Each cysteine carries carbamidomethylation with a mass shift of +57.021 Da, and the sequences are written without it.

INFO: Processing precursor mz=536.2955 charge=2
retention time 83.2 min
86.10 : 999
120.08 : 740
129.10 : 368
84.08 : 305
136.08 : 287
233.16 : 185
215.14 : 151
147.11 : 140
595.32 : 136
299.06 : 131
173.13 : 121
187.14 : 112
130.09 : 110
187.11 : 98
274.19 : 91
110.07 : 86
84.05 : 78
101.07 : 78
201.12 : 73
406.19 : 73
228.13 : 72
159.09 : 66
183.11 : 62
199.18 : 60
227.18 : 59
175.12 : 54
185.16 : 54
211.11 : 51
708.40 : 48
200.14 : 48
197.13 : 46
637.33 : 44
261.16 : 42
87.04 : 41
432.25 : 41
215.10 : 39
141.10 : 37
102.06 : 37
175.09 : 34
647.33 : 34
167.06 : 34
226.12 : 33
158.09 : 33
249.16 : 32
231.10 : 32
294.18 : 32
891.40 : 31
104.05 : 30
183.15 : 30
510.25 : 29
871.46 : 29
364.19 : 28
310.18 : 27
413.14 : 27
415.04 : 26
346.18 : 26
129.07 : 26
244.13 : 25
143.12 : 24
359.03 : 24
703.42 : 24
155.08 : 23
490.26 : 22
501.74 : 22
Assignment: LSYLYSLGR, secure
Molecular formula: C50H78N12O14
Mass error: +0.4 ppm
Matched intensity: 32%
Bonds covered: 5 of 8
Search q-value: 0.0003
From protein: Sushi domain-containing protein 2 (susd2, A0A8C4NT08)
Position in protein: 213-221
Marked peaks:
mz,ion
175.12,y1 +R
432.25,y4 +SLG
595.32,y5 +Y
708.40,y6 +L
871.46,y7 +Y
201.12,b2 +LS
364.19,b3 +Y
158.09,y1-NH3
183.11,b2-H2O
346.18,b3-H2O
173.13,a2
86.10,imm. L/I
136.08,imm. Y

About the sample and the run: This sample is of Dicentrarchus labrax origin. The sample: material: liver; time: 85 days of feeding. Enzymatic digestion was performed using trypsin. For these measurements the instrument was Q Exactive.